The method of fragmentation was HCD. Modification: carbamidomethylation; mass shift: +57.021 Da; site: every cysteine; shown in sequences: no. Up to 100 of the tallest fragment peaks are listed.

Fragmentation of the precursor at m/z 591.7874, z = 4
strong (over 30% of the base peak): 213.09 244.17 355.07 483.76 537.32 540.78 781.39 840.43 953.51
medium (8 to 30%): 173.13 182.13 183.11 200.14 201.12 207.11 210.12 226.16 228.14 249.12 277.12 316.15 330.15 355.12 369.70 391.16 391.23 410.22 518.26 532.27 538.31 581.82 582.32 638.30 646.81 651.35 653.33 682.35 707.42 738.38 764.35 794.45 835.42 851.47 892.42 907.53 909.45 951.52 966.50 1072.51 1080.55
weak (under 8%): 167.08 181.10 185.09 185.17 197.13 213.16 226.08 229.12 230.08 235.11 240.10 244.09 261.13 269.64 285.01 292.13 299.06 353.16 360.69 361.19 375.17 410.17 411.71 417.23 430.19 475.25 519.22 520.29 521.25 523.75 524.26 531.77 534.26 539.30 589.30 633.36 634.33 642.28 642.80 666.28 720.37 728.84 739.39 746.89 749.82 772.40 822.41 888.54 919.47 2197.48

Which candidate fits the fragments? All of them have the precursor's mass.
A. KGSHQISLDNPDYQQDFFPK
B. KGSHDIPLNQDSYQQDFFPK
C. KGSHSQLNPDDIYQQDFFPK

Choice A, KGSHQISLDNPDYQQDFFPK. How many b and y ions match? 18 for A, 9 for B and 13 for C.

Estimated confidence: 0.99
Annotation: 173.13 is int. IS-CO, 183.11 is int. IS-H2O, 185.09 is int. PD-CO, 201.12 is int. IS, 213.09 is int. PD, 226.16 is y_2-H2O, 229.12 is int. LD, 230.08 is int. DN, 244.09 is int. QD, 244.17 is y_2, 261.13 is b_5-NH3++, 269.64 is b_5++, 292.13 is int. YQ, 316.15 is int. SLD, 353.16 is int. SHQ, 369.70 is b_7++, 391.16 is int. QDF, 391.23 is y_3, 410.17 is int. DFF, 410.22 is b_4, 417.23 is b_8-H2O++, 430.19 is int. SLDN, 475.25 is b_9-NH3++, 483.76 is b_9++, 519.22 is int. QQDF, 521.25 is b_5-NH3, 523.75 is y_17++++, 531.77 is b_10-H2O++, 532.27 is b_10-NH3++, 540.78 is b_10++, 589.30 is b_11++, 634.33 is b_6-NH3, 638.30 is b_12-NH3++, 642.80 is y_10++, 646.81 is b_12++, 651.35 is b_6, 653.33 is y_5, 720.37 is b_7-H2O, 764.35 is y_6-NH3, 781.39 is y_6, 851.47 is b_8, 892.42 is y_7-NH3, 909.45 is y_7, 966.50 is b_9, 1072.51 is y_8, 1080.55 is b_10